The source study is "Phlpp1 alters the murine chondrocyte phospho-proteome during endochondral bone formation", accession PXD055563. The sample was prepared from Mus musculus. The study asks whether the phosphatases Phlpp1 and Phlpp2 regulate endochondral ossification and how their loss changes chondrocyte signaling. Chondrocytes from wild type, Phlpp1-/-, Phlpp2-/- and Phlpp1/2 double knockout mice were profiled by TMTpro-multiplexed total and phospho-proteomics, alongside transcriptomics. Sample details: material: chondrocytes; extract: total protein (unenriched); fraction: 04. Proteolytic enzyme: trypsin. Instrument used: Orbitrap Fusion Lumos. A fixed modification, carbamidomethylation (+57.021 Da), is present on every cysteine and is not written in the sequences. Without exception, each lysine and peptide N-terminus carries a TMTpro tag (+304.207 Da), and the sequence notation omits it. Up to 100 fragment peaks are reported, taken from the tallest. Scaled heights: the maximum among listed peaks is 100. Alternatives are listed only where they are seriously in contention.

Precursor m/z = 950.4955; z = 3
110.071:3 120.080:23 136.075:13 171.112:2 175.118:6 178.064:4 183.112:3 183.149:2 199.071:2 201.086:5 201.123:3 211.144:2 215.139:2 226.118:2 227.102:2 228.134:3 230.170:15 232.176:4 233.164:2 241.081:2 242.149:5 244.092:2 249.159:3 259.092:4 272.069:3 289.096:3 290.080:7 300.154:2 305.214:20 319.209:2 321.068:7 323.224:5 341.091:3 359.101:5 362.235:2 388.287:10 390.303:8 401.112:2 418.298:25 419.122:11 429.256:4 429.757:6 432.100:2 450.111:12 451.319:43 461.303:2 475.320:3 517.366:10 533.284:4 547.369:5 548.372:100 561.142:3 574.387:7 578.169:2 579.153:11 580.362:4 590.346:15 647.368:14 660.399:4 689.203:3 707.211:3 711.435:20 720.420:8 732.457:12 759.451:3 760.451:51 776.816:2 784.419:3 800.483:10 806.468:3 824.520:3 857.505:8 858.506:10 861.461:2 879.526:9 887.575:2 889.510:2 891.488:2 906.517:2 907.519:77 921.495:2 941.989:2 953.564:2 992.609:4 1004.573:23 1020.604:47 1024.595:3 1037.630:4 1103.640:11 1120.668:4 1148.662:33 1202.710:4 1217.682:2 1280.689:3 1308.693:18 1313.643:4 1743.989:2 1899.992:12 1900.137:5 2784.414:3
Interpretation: LGDGLFLQCCEEVAELYPK
Confidence: confident, 99%
Modifications: only the fixed ones
Chemical formula: C115[13C]14H203N25[15N]4O38S2
Precursor error: +0.4 ppm
Matched intensity: 69%
Bond coverage: 15 of 18
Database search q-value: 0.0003
Observed mass: 2848.465 Da
Labelled peaks: Imm-F = 120.080 | Imm-Y = 136.075 | int(GL) = 171.112 | int(AE) = 201.086 | int(EE-H2O) = 241.081 | int(LQ) = 242.149 | int(EE) = 259.092 | int(CE-H2O) = 272.069 | int(QC) = 289.096 | int(CE) = 290.080 | int(EVA) = 300.154 | intact tag = 305.214 | int(CC) = 321.068 | a1 = 390.303 | int(CEE-H2O) = 401.112 | b1 = 418.298 | int(CEE) = 419.122 | int(CCE-H2O) = 432.100 | int(CCE) = 450.111 | y1 = 451.319 | b2 = 475.320 | y2 = 548.372 | int(QCCE) = 578.169 | int(CCEE) = 579.153 | b3 = 590.346 | b4 = 647.368 | y3 = 711.435 | a5 = 732.457 | b5 = 760.451 | y4 = 824.520 | a6 = 879.526 | b6-H2O = 889.510 | b6 = 907.519 | y5 = 953.564 | a7 = 992.609 | b7 = 1020.604 | y6 = 1024.595 | a8 = 1120.668 | b8 = 1148.662 | b9 = 1308.693